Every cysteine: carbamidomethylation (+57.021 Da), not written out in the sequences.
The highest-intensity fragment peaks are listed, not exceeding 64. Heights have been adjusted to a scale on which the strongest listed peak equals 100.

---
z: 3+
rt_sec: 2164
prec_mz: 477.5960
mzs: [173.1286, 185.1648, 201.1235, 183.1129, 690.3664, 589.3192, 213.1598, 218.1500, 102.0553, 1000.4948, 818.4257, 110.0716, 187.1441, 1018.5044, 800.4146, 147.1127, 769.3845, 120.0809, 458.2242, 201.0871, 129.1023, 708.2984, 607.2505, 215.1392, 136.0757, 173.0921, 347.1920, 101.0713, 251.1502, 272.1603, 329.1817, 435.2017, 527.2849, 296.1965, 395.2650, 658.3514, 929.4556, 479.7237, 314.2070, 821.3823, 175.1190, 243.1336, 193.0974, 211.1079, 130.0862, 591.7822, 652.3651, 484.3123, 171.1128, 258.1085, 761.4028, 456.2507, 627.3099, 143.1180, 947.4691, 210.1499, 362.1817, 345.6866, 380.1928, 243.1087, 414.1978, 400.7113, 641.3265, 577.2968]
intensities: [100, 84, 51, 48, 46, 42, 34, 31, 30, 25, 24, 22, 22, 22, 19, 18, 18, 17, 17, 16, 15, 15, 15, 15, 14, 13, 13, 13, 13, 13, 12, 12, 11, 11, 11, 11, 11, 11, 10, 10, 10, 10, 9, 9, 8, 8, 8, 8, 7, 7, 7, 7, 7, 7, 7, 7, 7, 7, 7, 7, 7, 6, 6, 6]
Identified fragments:
185.1648 a2
201.1235 y2-NH3
690.3664 y6
589.3192 y5
213.1598 b2
218.1500 y2
102.0553 imm E
1000.4948 y10-H2O
818.4257 y8
187.1441 int. TL-CO
1018.5044 y10
800.4146 y8-H2O
147.1127 y1
458.2242 y4-H2O
201.0871 int. AE
129.1023 y1-H2O
215.1392 int. TL
173.0921 int. AT
347.1920 y3
272.1603 int. TVA
329.1817 y3-H2O
296.1965 b3-H2O
395.2650 b4-H2O
929.4556 y9-H2O
314.2070 b3
243.1336 int. LE
130.0862 y1-NH3
652.3651 b7-H2O
484.3123 b5
171.1128 int. VA
258.1085 int. AEG
761.4028 y7
143.1180 int. VA-CO
947.4691 y9
345.6866 y6^2
400.7113 y8-H2O^2
Potential peptides: {"LVTVAEGATLEEAK": "99%"}
Modifications: none | Elemental formula: C62H107N15O23 | Theoretical neutral mass: 1429.7664 Da | Error: -0.2 ppm | Backbone bonds with an ion: 11 of 13 | From protein: Inosine-5'-monophosphate dehydrogenase (guaB, Q0KA41) | Species: Cupriavidus necator | Residues whose order the peaks leave open: L1-V2, L10-E11

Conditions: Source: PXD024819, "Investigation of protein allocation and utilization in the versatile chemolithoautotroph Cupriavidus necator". Species: Cupriavidus necator H16. Experimental condition: strain: H16 (DSM 428); genome: GCA_000009285.2; material: whole cells; setting: chemostat steady state; medium: minimal medium, ammonium limitation (fructose carbon source); dilution rate: 0.20 per hour. Peptides were produced with trypsin as the protease. Setup: Q Exactive HF, HCD.